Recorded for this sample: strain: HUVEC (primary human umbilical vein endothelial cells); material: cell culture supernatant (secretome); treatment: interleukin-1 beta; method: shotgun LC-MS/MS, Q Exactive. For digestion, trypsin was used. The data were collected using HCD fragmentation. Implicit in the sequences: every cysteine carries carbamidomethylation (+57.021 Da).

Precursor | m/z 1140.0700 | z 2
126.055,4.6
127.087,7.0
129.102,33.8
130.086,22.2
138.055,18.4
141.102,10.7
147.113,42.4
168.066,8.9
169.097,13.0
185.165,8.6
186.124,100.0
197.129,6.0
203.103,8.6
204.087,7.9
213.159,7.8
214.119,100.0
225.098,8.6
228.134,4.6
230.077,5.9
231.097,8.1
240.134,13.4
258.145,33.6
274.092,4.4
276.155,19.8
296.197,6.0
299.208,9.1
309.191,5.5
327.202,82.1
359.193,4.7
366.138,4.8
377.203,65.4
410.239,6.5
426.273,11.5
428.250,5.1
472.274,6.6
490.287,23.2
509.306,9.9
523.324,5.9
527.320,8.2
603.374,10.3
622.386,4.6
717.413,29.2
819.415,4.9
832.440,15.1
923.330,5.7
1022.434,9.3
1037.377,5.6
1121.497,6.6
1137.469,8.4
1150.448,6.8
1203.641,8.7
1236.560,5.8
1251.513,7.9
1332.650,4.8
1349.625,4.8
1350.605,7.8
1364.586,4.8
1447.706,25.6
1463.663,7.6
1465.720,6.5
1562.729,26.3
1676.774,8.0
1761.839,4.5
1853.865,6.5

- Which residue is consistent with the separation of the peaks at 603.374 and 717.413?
  The two peaks differ by 114.039; this matches asparagine (N), residue mass 114.043.

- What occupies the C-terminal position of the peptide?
  K, that is, lysine.

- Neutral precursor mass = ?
  2278.125 Da, i.e. (m/z − 1.00728) × 2.

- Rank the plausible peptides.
  NVLVTLYERDEDN[Deamidated]NLLTEK
Estimated probability: 0.99

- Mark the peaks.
  147.113 is y1, 276.155 is y2, 377.203 is y3, 490.287 is y4, 603.374 is y5, 717.413 is y6, 832.440 is y7, 1853.865 is y15, 214.119 is b2, 327.202 is b3, 426.273 is b4, 527.320 is b5, 1203.641 is b10, 1447.706 is b12, 1562.729 is b13, 1676.774 is b14, 129.102 is y1-H2O, 130.086 is y1-NH3, 258.145 is y2-H2O, 359.193 is y3-H2O, 472.274 is y4-H2O, 309.191 is b3-H2O, 509.306 is b5-H2O, 622.386 is b6-H2O, 186.124 is a2, 299.208 is a3, 185.165 is internal-VL-CO, 203.103 is internal-TE-CO, 213.159 is internal-VL, 228.134 is internal-NL, 230.077 is internal-N[Deamidated]N, 231.097 is internal-TE

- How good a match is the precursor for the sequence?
  Calculation gives m/z 1140.0737, hence an error of -3.3 ppm.

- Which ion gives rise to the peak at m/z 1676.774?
  The m/z 1676.774 peak is b14, meaning the first 14 residues (NVLVTLYERDEDNN), charge 1+.